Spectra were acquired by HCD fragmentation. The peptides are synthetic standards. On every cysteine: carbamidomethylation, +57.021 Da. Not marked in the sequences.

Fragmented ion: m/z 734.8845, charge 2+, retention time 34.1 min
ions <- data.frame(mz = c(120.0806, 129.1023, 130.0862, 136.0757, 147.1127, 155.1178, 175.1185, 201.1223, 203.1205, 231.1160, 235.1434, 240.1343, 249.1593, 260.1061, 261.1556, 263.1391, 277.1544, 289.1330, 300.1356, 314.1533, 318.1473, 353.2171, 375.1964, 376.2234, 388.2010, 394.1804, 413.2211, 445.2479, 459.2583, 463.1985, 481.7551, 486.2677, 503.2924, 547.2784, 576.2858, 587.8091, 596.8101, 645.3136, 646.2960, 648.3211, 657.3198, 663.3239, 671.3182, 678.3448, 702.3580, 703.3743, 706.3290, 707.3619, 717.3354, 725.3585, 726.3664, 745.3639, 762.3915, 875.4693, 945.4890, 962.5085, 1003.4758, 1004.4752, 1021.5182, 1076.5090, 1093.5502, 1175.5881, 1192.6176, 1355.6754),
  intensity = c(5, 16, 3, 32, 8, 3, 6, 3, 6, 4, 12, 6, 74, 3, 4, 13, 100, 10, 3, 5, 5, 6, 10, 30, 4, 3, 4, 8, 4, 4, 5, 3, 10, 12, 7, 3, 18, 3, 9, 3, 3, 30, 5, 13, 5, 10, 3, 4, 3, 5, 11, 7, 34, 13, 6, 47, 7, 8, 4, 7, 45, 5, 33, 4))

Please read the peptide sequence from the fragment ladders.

For precursor m/z 734.8845 and charge 2+: neutral mass 1467.754 Da.

Here is the y series, read from the C-terminus and starting from water plus a proton (19.018):
y1 147.1127: +128.0949 = K
y2 261.1556: +114.0429 = N
y3 375.1964: +114.0408 = N
y4 503.2924: +128.0960 = K
y5 663.3239: +160.0315 = C(+57.02)
y6 762.3915: +99.0676 = V
y7 875.4693: +113.0778 = L/I
y8 962.5085: +87.0392 = S
y9 1093.5502: +131.0417 = M
y10 1192.6176: +99.0674 = V
y11 1355.6754: +163.0578 = Y
The whole peptide (MH+) lies 113.09 above the last y ion, matching L/I

b ladder, starting at 1.007 for a proton, read from the N-terminus:
b2 277.1544: +276.1471 = a gap that may be L/I + Y (this step gives no order)
b3 376.2234: +99.0690 = V

The spectrum matches IYVMSIVCKNNK, whose calculated mass is 1467.758 Da. The masses do not tell L from I, so that choice is not read from the ladders.

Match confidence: very high, 99%
Peak labels:
y1	147.11
y2	261.16
y3	375.20
y4	503.29
y5	663.32
y6	762.39
y7	875.47
y8	962.51
y8^2	481.76
y9	1093.55
y9^2	547.28
y10	1192.62
y10^2	596.81
y11	1355.68
y11^2	678.34
b2	277.15
b3	376.22
y1-H2O	129.10
y1-NH3	130.09
y4-NH3	486.27
y5-NH3	646.30
y6-NH3	745.36
y8-NH3	945.49
y10-NH3	1175.59
y10-H2O^2	587.81
b5-H2O	576.29
a2	249.16
prec-NH3^2	726.37
int SI	201.12
int VM-CO	203.12
int VM	231.12
int YV-CO	235.14
int VC	260.11
int YV	263.14
int CK	289.13
int VMS-H2O	300.14
int VMS	318.15
int VCK	388.20
int YVM	394.18
imm(Y)	136.08